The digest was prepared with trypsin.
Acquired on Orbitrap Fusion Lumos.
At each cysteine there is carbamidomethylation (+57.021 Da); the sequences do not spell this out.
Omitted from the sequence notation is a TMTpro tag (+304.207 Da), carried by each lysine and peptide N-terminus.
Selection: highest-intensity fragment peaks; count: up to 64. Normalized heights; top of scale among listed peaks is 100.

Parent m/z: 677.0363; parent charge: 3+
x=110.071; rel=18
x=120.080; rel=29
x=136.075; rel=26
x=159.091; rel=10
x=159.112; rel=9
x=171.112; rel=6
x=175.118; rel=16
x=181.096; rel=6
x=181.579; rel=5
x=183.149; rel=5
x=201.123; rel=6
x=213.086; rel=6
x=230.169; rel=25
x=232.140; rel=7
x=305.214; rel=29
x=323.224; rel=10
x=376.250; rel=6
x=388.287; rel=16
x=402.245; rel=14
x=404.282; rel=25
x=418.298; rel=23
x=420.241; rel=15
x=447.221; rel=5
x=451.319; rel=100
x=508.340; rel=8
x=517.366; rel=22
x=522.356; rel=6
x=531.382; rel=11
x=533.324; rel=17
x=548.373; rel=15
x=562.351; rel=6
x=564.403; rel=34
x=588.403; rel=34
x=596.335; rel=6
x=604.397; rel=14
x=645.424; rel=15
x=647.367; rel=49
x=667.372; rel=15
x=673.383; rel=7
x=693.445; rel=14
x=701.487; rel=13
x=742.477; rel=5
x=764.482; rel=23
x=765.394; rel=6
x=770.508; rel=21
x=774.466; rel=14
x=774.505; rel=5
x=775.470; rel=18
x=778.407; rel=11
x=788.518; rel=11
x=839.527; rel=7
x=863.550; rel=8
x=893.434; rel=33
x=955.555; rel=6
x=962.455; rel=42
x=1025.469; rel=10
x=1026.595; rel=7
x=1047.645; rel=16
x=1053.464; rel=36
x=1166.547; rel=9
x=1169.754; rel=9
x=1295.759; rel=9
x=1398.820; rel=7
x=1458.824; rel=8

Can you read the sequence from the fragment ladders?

The neutral mass calculated from the precursor m/z 677.0363 and charge 3+ is 2028.087 Da.

y ladder as read from the C-terminus, with water plus a proton (19.018) as the base:
y1 451.319: +432.301 = K(+304.21)
y2 564.403: +113.084 = L/I
y3 693.445: +129.042 = E
y4 764.482: +71.037 = A
y5 863.550: +99.068 = V
Subtracting the last y ion from MH+: 1165.54 = a gap (residues unknown)

b series (read from the N-terminus; start 1.007, a proton):
b1 420.241: +419.234 = D with the terminal +304.21
b2 533.324: +113.083 = L/I
b3 647.367: +114.043 = N
b4 778.407: +131.040 = M
b5 893.434: +115.027 = D
b6 1053.464: +160.030 = C(+57.02)
b7 1166.547: +113.083 = L/I

The spectrum matches DLNMDCIVAEIK, whose calculated mass is 2028.088 Da. Telling L from I takes more than these masses.

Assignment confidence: 99%
Peak identities:
451.319	y1
647.367	b3
1053.464	b6
564.403	y2
893.434	b5
305.214	cleaved tag
764.482	y4
533.324	b2
420.241	b1
693.445	y3
778.407	b4
1025.469	a6
1166.547	b7
863.550	y5